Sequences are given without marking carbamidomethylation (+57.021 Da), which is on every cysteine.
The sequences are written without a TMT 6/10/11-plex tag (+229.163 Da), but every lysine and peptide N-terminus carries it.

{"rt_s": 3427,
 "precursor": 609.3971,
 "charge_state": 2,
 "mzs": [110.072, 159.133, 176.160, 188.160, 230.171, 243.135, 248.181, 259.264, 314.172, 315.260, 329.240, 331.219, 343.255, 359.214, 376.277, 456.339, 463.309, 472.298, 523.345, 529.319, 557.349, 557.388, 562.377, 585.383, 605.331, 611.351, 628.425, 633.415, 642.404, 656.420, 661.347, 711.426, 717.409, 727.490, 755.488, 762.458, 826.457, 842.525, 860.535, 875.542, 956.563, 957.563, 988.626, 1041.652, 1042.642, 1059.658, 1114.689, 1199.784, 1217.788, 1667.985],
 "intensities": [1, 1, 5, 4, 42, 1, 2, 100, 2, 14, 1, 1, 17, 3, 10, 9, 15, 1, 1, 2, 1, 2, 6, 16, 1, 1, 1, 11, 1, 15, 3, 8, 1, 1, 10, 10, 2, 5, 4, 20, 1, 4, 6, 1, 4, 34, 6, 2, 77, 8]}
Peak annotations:
376.277  y1
463.309  y2
562.377  y3
633.415  y4
762.458  y5
875.542  y6
343.255  b1
456.339  b2
585.383  b3
656.420  b4
755.488  b5
842.525  b6
315.260  a1
557.388  a3
628.425  a4
727.490  a5
1217.788  parent
314.172  int LEA
230.171  intact tag
First choice: ILEAVSK
ID confidence: 99%
Mods: only the fixed ones
Matched intensity: 57%
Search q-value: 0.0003
Protein's organism: Bacillus subtilis
Observed mass: 1216.780 Da
Stretches of unproven order: none

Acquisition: The sample was taken from Bacillus subtilis PY79. Conditions of this sample: strain: PY79; material: mature spores; extract: high pH reversed-phase peptide fraction; fraction: 5. Digestion: trypsin. Data acquired on Orbitrap Fusion.